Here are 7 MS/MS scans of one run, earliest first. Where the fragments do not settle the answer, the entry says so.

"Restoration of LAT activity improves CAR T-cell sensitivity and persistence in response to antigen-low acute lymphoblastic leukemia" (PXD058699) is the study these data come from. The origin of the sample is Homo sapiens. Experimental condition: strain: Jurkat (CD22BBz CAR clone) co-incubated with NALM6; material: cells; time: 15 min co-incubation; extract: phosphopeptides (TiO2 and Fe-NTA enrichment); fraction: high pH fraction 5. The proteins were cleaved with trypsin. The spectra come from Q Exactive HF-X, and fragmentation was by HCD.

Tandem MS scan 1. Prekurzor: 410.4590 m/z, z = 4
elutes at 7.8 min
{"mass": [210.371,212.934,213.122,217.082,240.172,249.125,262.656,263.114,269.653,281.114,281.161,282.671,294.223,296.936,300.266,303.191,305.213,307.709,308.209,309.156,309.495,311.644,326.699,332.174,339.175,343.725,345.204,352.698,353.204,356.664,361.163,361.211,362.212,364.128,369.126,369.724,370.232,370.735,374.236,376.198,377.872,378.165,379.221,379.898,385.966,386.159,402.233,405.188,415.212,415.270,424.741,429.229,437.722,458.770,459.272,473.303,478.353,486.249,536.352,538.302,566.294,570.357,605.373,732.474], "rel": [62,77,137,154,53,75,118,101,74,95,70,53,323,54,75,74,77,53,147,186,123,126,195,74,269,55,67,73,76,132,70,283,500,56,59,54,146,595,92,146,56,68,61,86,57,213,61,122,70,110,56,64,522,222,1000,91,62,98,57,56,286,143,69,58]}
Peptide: R(+6.02)HEHPPNPPVS(+79.97)PGK(+4.03)
Conf.: 0.99
Modified residues: a heavy SILAC label on R1, phosphorylation on S11 and a SILAC label on K14; Chemical formula: C62[13C]6H102[2H]4N23O22P; Precursor neutral mass: 1637.807 Da
Ion assignments:
ion	m/z
y3	305.213
b5 2+	332.174
y4-H3PO4	374.236
precursor-H3PO4 4+	385.966
b3	429.229
b7 2+	437.722
y5-H3PO4	473.303
b8 2+	486.249
b4	566.294
y6-H3PO4	570.357

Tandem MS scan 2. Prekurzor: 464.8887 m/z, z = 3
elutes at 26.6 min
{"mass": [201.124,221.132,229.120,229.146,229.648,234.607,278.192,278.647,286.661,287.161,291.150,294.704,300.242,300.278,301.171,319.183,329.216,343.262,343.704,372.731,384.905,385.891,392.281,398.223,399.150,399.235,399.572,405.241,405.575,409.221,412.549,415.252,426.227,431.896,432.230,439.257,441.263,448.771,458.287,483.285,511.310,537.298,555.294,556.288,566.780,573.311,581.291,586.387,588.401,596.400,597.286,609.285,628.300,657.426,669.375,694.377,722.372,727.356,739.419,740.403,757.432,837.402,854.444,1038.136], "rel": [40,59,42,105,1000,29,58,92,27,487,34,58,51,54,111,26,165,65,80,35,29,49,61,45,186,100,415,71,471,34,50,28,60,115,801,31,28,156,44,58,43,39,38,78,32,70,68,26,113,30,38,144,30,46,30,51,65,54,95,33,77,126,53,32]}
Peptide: unknown
Precursor neutral mass: 1391.644 Da

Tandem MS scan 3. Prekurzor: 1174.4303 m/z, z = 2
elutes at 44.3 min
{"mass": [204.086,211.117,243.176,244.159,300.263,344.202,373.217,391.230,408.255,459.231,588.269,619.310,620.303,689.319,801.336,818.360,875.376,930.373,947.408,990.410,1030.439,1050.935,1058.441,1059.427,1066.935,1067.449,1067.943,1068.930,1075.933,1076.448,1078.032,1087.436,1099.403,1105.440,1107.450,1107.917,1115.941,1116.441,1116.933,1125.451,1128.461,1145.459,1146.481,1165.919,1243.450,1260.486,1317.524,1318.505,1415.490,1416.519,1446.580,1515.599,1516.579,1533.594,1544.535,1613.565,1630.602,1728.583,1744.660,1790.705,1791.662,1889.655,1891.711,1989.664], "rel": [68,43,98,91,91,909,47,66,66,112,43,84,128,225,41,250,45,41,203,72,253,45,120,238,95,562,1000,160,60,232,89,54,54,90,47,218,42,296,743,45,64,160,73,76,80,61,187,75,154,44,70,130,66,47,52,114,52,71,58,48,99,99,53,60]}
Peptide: QK(+4.03)FNDS(+79.97)EGDDT(+79.97)EETEDYR(+6.02)
Conf.: 0.99
Modified residues: a SILAC label on K2, phosphorylation on S6, phosphorylation on T11 and a heavy SILAC label on R18; Chemical formula: C82[13C]6H126[2H]4N24O47P2; Precursor neutral mass: 2346.846 Da
Ion assignments:
ion	m/z
b2-H2O	243.176
b2-NH3	244.159
y2	344.202
b3-NH3	391.230
b3	408.255
y3	459.231
y4	588.269
b5-H2O	619.310
b5-NH3	620.303
y5	689.319
y6-NH3	801.336
y6	818.360
y7-NH3	930.373
y7	947.408
y8-H3PO4	1030.439
precursor-H3PO4 2+	1125.451
y9-H3PO4	1145.459
precursor-NH3 2+	1165.919
y9	1243.450
y10-H3PO4	1260.486
y11-H3PO4	1317.524
y11	1415.490
y12-H3PO4	1446.580
y12	1544.535
y13-H3PO4	1613.565
y14-H3PO4	1728.583
b15-H3PO4	1791.662
b15	1889.655
y16-H3PO4	1989.664

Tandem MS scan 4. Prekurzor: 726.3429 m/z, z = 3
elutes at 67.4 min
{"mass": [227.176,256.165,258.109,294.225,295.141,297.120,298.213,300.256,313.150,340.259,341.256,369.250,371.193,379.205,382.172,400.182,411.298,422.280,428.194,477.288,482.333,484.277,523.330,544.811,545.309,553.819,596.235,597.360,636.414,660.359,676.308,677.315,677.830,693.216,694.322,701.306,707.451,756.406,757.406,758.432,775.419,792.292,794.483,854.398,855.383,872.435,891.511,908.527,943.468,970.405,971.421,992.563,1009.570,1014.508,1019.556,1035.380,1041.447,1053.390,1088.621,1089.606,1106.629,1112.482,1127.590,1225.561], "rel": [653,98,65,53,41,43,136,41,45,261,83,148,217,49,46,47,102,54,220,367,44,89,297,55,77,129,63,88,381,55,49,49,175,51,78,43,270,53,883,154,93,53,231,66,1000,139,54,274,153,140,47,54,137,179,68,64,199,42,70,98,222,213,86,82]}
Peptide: TGSS(+79.97)PNSVSSSPTNSAITQLR(+6.02)
Conf.: 0.60
Also possible: TGS(+79.97)SPNSVSSSPTNSAITQLR(+6.02) (prob. 0.15); TGSSPNS(+79.97)VSSSPTNSAITQLR(+6.02) (prob. 0.05)
The fragments leave the site open.
Precursor neutral mass: 2176.007 Da
Ion assignments for the leading candidate:
ion	m/z
y2	294.225
int. PTN-H2O	295.141
int. PTN	313.150
int. SPTN	400.182
y3	422.280
y4	523.330
y10-H2O 2+	544.811
y10-NH3 2+	545.309
y10 2+	553.819
y5	636.414
y6	707.451
b8-H2O	792.292
y7	794.483
y8	908.527
y9	1009.570
b11-H2O	1053.390
y10-H2O	1088.621
y10-NH3	1089.606
y10	1106.629

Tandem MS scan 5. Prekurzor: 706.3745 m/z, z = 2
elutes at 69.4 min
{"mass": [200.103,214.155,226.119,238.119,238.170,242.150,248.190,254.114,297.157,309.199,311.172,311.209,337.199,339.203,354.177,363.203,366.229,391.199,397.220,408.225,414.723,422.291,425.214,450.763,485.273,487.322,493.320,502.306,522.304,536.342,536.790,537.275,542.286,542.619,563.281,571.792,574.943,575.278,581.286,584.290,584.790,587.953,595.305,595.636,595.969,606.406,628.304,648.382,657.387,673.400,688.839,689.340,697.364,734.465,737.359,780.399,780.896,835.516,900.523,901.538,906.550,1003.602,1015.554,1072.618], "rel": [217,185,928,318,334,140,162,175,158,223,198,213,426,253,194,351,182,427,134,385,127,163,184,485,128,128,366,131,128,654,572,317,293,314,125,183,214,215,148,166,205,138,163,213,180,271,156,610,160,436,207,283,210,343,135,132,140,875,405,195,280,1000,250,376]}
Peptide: QLS(+79.97)PATQLAIQR(+6.02)
Conf.: 0.99
Modified residues: phosphorylation on S3 and a heavy SILAC label on R12; Chemical formula: C51[13C]6H101N18O21P; Precursor neutral mass: 1410.734 Da
Ion assignments:
ion	m/z
a2	214.155
b2	242.150
y2	309.199
b3-H3PO4	311.172
b4-H3PO4	408.225
y4	493.320
y9 2+	502.306
y5	606.406
precursor-H3PO4 2+	657.387
precursor-H2O 2+	697.364
y6	734.465
y7	835.516
y8	906.550
y9	1003.602
y10-H3PO4	1072.618

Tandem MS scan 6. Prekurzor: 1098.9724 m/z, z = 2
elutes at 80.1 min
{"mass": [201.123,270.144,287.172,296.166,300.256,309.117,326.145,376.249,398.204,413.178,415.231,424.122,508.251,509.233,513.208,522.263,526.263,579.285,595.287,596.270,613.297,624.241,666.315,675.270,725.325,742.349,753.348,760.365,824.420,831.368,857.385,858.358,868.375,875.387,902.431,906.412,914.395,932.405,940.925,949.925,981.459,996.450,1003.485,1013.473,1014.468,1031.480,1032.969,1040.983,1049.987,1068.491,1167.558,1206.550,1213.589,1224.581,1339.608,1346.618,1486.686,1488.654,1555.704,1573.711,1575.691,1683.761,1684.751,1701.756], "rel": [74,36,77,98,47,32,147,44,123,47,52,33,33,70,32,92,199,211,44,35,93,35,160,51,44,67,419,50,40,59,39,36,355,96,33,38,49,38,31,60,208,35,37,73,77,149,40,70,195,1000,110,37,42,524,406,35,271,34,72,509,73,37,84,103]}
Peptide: TVS(+79.97)QQSFDGVSLDSSGPEDR(+6.02)
Conf.: 0.98
Modified residues: phosphorylation on S3 and a heavy SILAC label on R20; Chemical formula: C80[13C]6H136N25O40P; Precursor neutral mass: 2195.930 Da
Ion assignments:
ion	m/z
b2	201.123
b3-H3PO4	270.144
y2	296.166
b4-H3PO4	398.204
int. S(+79.97)QQ	424.122
y4	522.263
b5-H3PO4	526.263
y5	579.285
b6-H3PO4	613.297
b5	624.241
y6	666.315
y7	753.348
b7-H3PO4	760.365
y8	868.375
b8-H3PO4	875.387
y17-H2O 2+	906.412
b9-H3PO4	932.405
y18-H3PO4 2+	949.925
y9	981.459
b10-H3PO4	1031.480
precursor-H3PO4 2+	1049.987
y10	1068.491
y11	1167.558
y12	1224.581
y13	1339.608
b13-H3PO4	1346.618
y14	1486.686
y15-H2O	1555.704
y15	1573.711
y16-H2O	1683.761
y16-NH3	1684.751
y16	1701.756

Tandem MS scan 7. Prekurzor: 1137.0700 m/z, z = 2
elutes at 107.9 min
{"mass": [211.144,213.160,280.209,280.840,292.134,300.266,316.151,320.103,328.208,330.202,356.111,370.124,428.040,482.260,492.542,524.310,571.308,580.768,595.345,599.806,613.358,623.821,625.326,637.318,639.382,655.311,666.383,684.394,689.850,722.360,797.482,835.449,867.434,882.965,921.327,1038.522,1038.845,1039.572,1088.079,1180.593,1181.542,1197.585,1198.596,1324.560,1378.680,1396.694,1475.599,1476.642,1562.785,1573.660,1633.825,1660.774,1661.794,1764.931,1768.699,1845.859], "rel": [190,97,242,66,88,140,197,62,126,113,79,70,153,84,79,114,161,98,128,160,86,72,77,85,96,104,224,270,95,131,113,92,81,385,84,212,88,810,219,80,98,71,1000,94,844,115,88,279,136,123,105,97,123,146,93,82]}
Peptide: SLDLLAALPT(+79.97)PPHNQTEDVR(+6.02)
Conf.: 0.90
Modified residues: phosphorylation on T10 and a heavy SILAC label on R20; Chemical formula: C89[13C]6H156N27O35P; Precursor neutral mass: 2272.125 Da
Ion assignments:
ion	m/z
int. LP	211.144
y2	280.209
b3	316.151
b5-H2O	524.310
b6-H2O	595.345
y10 2+	599.806
b6	613.358
y5	625.326
b7-H2O	666.383
b7	684.394
y12-H3PO4 2+	689.850
b8	797.482
y7	867.434
precursor-H3PO4 2+	1088.079
y10-H2O	1180.593
y10	1198.596
y12-H3PO4	1378.680
y12	1476.642
y14-H3PO4	1562.785
y15-H3PO4	1633.825
y14	1660.774